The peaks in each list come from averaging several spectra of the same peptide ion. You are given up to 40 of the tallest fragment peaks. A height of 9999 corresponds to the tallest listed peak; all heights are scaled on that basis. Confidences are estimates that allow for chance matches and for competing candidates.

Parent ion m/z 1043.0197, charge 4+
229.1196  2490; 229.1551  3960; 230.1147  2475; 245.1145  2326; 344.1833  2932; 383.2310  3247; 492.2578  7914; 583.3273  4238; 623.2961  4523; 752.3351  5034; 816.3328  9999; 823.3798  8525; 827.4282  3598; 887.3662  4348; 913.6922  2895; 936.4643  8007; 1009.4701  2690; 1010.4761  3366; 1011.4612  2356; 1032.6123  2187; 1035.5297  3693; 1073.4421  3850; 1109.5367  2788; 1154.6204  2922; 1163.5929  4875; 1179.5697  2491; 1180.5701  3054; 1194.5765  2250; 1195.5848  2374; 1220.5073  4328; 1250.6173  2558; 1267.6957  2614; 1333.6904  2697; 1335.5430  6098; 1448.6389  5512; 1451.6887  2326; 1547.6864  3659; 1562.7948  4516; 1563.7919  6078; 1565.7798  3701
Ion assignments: y4 at 492.2578 | y5 at 623.2961 | y6 at 752.3351 | y7 at 823.3798 | y8 at 936.4643 | y9 at 1035.5297 | b10 at 1154.6204 | y10 at 1163.5929 | b11 at 1267.6957 | y12 at 1333.6904 | y27²⁺ at 1451.6887
Putative IDs: {"LFPIQLAENQLLLDDSYNAN[Deamidated]VGSM[Oxidation]TAAVQVLAEMPGYR": 0.45, "LFPIQLAENQLLLDDSYN[Deamidated]ANVGSM[Oxidation]TAAVQVLAEMPGYR": 0.45}
Protein match: UDP-N-acetylmuramoyl-tripeptide--D-alanyl-D-alanine ligase (murF, P11880)
Protein positions: 317-354

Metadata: Taxonomy: Escherichia coli. The data were collected using HCD fragmentation.